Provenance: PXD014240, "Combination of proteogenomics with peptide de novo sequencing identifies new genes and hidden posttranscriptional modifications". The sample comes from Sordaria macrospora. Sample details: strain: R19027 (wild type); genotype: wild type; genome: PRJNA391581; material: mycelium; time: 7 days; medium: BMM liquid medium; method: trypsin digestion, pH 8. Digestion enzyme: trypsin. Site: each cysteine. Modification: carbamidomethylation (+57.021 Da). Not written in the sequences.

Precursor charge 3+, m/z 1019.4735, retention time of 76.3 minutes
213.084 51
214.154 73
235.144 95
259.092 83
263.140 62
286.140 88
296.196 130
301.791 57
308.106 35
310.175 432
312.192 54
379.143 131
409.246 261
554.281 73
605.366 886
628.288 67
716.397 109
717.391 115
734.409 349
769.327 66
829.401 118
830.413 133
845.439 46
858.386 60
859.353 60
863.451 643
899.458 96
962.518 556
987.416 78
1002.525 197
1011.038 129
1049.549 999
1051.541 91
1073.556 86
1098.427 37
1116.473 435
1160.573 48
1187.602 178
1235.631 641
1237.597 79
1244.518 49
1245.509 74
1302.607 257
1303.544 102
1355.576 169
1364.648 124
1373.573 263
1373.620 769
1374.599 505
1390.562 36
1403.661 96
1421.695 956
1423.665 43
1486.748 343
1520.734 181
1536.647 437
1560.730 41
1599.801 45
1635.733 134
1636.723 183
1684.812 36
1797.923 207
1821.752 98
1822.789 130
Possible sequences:
  KETGPDTEEEWAYVGEWSVEEPVVYK [almost certain]
Modified residues: none
Share of listed intensity explained: 66%
Cleavages seen: 16 of 25
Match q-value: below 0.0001
From protein: Calcium-binding protein cnx1 (SMACR_04852, A0A8S8ZU24)
Location: 79-104
Taxon: Sordaria macrospora
Observed mass: 3055.399 Da
Residues whose order the peaks leave open: K1-D6, T7-E8, W11-A12, P22-V23, Y25-K26
Identified fragments: 235.144 int(YV-CO), 259.092 int(EE), 263.140 int(YV), 286.140 int(VGE), 296.196 int(PVV), 310.175 y2+, 409.246 y3+, 605.366 y5+, 628.288 b6+, 716.397 y6-H2O+, 717.391 y6-NH3+, 734.409 y6+, 845.439 y7-H2O+, 858.386 b8+, 863.451 y7+, 962.518 y8+, 987.416 b9+, 1049.549 y9+, 1116.473 b10+, 1235.631 y10+, 1355.576 b12-H2O+, 1364.648 y11+, 1373.573 b12+, 1403.661 y12-H2O+, 1421.695 y12+, 1520.734 y13+, 1536.647 b13+, 1635.733 b14+, 1636.723 b14+ isotope, 1821.752 b16+